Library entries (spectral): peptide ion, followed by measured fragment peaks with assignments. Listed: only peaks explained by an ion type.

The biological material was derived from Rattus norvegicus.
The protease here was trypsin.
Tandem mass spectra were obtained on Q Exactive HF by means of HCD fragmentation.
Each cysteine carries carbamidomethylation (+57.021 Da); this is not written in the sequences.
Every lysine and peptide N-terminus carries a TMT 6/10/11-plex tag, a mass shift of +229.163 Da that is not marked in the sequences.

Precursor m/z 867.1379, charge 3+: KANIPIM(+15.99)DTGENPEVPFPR
230.170 37 whole tag
255.146 11 y2-NH3
272.173 10 y2
386.758 45 b3 2+
443.301 89 b4 2+
491.829 16 b5 2+
516.294 68 y4
548.369 51 b6 2+
615.366 38 y5
621.893 11 b7 2+
679.400 23 b8 2+
729.927 12 b9 2+
772.513 30 b3
822.968 11 b11 2+
841.457 60 y7
845.806 100 prec-CH4SO 3+
857.598 16 a4
861.134 13 prec-H2O 3+
861.472 23 prec-NH3 3+
879.975 24 b12 2+
885.596 57 b4
955.499 20 y8
993.028 10 b14 2+
1141.562 28 y10
1242.619 25 y11
1357.638 21 y12
1440.674 15 y13-CH4SO
1504.701 11 y13
1505.704 13 y13 13C
1650.814 16 y15-CH4SO
Match probability: 99%

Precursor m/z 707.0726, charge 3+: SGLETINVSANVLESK
102.055 11 immonium E
230.171 75 whole tag
376.276 100 y1
463.308 49 y2
592.352 51 y3
616.346 13 b4
705.437 67 y4
717.398 39 b5
804.497 10 y5
830.488 24 b6
918.554 12 y6
944.527 42 b7
1043.592 11 b8
Match probability: 99%

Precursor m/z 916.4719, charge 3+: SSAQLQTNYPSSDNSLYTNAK
101.071 8 immonium Q
136.076 39 immonium Y
216.098 13 internal TN
230.170 22 whole tag
242.150 11 internal QL
376.276 47 y1
387.151 17 internal PSSD
447.315 34 y2
475.271 18 b3
501.194 14 internal PSSDN
561.357 48 y3
588.230 15 internal PSSDNS
603.331 94 b4
662.405 94 y4
716.415 65 b5
754.882 15 y12-NH3 2+
763.389 28 y12 2+
807.453 7 y5-H2O
808.446 7 y5-NH3
825.468 100 y5
844.475 63 b6
938.558 28 y6
945.524 25 b7
1025.582 17 y7
1041.551 8 b8-H2O
1059.566 71 b8
1139.636 13 y8
1194.631 19 a9
1205.604 10 b9-NH3
1222.629 83 b9
1254.649 8 y9
1341.687 10 y10
1428.727 7 y11
1508.737 15 y12-NH3
1525.773 65 y12
Match probability: 99%

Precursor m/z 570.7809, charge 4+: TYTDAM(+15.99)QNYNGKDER
102.055 8 immonium E
112.087 8 immonium R-NH3
136.076 15 immonium Y
158.092 10 y1-NH3
175.119 47 y1
230.171 32 whole tag
304.162 100 y2
331.217 8 b1
417.240 25 y5 2+
494.283 14 b2
530.313 11 internal GKD
595.327 9 b3
710.353 73 b4
781.393 16 b5
Match probability: 99%

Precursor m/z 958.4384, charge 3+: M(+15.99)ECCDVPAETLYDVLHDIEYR
110.072 7 immonium H
136.076 9 immonium Y
141.102 7 internal PA-CO
169.097 20 internal PA
175.119 14 y1
230.170 8 whole tag
276.065 5 internal CD
298.140 35 internal PAE
338.182 30 y2
399.188 22 internal PAET
416.704 12 y6 2+
467.224 7 y3
506.248 5 b2
580.309 24 y4
661.825 10 y10 2+
666.280 7 b3
695.337 23 y5
832.395 42 y6
877.335 28 b5-CH4SO
917.454 18 y15 2+
941.337 48 b5
945.480 32 y7
976.408 37 b6-CH4SO
1040.406 100 b6
1044.548 18 y8
1159.575 33 y9
1208.496 6 b8
1322.641 42 y10
1337.534 6 b9
1420.579 5 b10-H2O
1435.736 9 y11
1736.853 5 y14
1833.901 11 y15
Match probability: 99%